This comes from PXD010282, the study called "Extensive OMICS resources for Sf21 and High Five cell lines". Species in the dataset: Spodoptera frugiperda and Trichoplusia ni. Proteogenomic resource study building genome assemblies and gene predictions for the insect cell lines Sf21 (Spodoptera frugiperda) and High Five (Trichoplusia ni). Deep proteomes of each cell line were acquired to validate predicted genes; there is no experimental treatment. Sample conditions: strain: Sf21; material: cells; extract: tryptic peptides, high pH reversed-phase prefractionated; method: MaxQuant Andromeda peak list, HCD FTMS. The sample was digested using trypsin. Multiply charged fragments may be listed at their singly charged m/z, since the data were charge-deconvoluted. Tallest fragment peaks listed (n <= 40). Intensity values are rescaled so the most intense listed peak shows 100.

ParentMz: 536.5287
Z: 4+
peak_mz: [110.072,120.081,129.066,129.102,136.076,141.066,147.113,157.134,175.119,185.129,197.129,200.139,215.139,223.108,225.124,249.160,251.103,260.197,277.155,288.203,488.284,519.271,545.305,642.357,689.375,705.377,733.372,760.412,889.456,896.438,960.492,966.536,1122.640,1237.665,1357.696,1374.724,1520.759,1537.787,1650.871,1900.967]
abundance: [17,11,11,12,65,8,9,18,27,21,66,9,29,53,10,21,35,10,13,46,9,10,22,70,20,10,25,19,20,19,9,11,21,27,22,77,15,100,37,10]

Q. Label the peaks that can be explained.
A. imm. H 110.072, int(GA) 129.066, imm. Y 136.076, y(1) 175.119, int(PV) 197.129, a(2) 215.139, int(SY-CO) 223.108, b(2)-H2O 225.124, int(YI-CO) 249.160, int(SY) 251.103, int(YI) 277.155, y(2) 288.203, y(4) 488.284, y(5) 545.305, y(6) 642.357, y(9) 966.536, y(10) 1122.640, y(11) 1237.665, y(12)-NH3 1357.696, y(12) 1374.724, y(13)-NH3 1520.759, y(13) 1537.787, y(14) 1650.871, y(16) 1900.967

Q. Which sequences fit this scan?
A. ELSYIYHDRPVQPGAELR [very strong, 99%]

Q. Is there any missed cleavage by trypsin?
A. It has none.

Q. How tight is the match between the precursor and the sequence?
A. m/z calculated: 536.5287. Resulting error: -0.1 ppm.